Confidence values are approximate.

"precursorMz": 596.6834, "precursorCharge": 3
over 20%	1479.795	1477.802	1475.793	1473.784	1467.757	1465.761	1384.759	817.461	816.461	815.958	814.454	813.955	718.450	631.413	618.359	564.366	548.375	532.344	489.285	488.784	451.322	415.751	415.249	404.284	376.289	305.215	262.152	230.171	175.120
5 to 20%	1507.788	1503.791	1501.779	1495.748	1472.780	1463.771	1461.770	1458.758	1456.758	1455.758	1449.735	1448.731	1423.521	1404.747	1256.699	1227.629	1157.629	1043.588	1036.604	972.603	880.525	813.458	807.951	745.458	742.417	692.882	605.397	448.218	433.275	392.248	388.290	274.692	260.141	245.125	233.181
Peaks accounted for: 175.120 [y1]; 245.125 [y2-NH3]; 262.152 [y2]; 305.215 [intact tag]; 376.289 [a1]; 404.284 [b1]; 448.218 [y4]; 532.344 [b2]; 631.413 [b3]; 692.882 [y9++]; 745.458 [b4]; 880.525 [y5]; 1043.588 [y6]; 1157.629 [y7]; 1256.699 [y8]; 1384.759 [y9]
Peptide: [+304.2071]-VQVNYK[+304.2071]GESR
P(correct): 99%
PTMs: a TMTpro tag on the N-terminus and a TMTpro tag on K6; Calculated mass: 1787.0187 Da; Error: +5.4 ppm; Bonds covered: 8 of 9; Measured neutral mass: 1787.028 Da

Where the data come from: Taxonomy: Mus musculus. Conditions of this sample: run type: fraction series; material: white adipose tissue; fraction: basic pH reverse phase fraction 34. The protease used was trypsin. Data were collected with HCD fragmentation on Q Exactive HF.